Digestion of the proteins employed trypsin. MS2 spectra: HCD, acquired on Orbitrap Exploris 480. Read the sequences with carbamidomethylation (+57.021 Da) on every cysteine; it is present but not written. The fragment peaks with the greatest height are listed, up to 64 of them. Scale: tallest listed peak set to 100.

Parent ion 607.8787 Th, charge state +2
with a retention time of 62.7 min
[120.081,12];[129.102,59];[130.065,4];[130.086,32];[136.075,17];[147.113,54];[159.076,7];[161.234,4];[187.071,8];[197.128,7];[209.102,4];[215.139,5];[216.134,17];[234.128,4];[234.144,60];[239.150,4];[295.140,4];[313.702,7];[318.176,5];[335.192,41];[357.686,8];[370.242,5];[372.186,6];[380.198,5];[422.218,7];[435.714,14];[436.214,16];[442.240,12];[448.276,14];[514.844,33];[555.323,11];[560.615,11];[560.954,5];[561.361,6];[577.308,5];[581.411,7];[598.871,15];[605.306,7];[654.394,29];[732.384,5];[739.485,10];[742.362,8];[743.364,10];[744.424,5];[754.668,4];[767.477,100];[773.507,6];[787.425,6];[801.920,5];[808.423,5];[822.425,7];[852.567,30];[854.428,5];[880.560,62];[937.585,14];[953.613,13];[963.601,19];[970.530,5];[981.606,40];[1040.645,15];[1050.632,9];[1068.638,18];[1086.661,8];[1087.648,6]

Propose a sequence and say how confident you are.
GEVRLVIITSK, probability 99%

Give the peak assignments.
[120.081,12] ?;[129.102,59] y1-18;[130.065,4] ?;[130.086,32] y1-17;[136.075,17] ?;[147.113,54] y1;[159.076,7] a2;[161.234,4] ?;[187.071,8] b2;[197.128,7] internal IT-18;[209.102,4] ?;[215.139,5] internal IT;[216.134,17] y2-18;[234.128,4] ?;[234.144,60] y2;[239.150,4] ?;[295.140,4] ?;[313.702,7] ?;[318.176,5] ?;[335.192,41] y3;[357.686,8] ?;[370.242,5] ?;[372.186,6] ?;[380.198,5] ?;[422.218,7] ?;[435.714,14] ?;[436.214,16] ?;[442.240,12] b4;[448.276,14] y4;[514.844,33] y9(2+);[555.323,11] b5;[560.615,11] ?;[560.954,5] ?;[561.361,6] y5;[577.308,5] ?;[581.411,7] ?;[598.871,15] prec-18(2+);[605.306,7] ?;[654.394,29] b6;[732.384,5] ?;[739.485,10] a7;[742.362,8] ?;[743.364,10] ?;[744.424,5] ?;[754.668,4] ?;[767.477,100] b7;[773.507,6] y7;[787.425,6] ?;[801.920,5] ?;[808.423,5] ?;[822.425,7] ?;[852.567,30] a8;[854.428,5] ?;[880.560,62] b8;[937.585,14] ?;[953.613,13] a9;[963.601,19] b9-18;[970.530,5] ?;[981.606,40] b9;[1040.645,15] a10;[1050.632,9] b10-18;[1068.638,18] b10;[1086.661,8] ?;[1087.648,6] ?

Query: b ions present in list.
b2, b4, b5, b6, b7, b8, b9 and b10.

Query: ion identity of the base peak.
Assignment for m/z 767.477: b7, i.e. the first 7 residues (GEVRLVI), charge 1+.

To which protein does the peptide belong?
Protein 4.1 homolog isoform X1 (LOC113494423, A0A7E5VJS5), residues 1897 to 1907.